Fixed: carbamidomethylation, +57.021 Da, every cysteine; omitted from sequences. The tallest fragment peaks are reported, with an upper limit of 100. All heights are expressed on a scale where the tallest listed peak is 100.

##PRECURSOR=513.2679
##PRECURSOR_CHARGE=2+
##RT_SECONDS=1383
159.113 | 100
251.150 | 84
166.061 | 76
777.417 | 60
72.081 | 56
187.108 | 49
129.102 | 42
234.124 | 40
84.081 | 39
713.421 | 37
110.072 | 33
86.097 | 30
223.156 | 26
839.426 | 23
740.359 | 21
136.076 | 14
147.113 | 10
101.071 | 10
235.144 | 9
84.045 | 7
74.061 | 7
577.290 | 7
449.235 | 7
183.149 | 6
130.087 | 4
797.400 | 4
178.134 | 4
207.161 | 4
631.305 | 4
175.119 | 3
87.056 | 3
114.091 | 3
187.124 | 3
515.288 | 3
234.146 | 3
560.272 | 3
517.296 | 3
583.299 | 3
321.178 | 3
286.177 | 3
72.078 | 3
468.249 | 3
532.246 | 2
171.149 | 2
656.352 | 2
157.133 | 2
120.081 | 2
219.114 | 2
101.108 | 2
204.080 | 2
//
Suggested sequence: SVVYQQSSK, almost certain, 99%
Molecular formula: C44H72N12O16
Calculated mass: 1024.5189 Da
Explained intensity: 46%
Bond coverage: 7 of 8
Source protein: Ubiquitin carboxyl-terminal hydrolase 10 (USP10, Q14694)
Organism: Homo sapiens
Measured neutral mass: 1024.521 Da
Residues the ladder does not order: S1-V2
Peak labels:
y1: 147.113
y2: 234.146
y3: 321.178
y6: 740.359
y7: 839.426
b2: 187.108
b3: 286.177
b4: 449.235
b5: 577.290
y1-H2O: 129.102
y1-NH3: 130.087
b5-NH3: 560.272
a2: 159.113
imm(V): 72.081
imm(Q-NH3): 84.045
imm(K-NH3): 84.081
imm(Q): 101.071
imm(K): 101.108
imm(Y): 136.076

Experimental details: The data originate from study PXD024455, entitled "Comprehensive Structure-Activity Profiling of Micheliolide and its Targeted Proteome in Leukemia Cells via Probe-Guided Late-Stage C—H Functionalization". The origin of the sample is Homo sapiens. Sample details: strain: M9-ENL1; material: cell lysate; extract: neutravidin pull-down with biotinylated micheliolide probe. Proteolytic enzyme: trypsin. The mass spectrometer used was Q Exactive Plus, with HCD as the fragmentation method.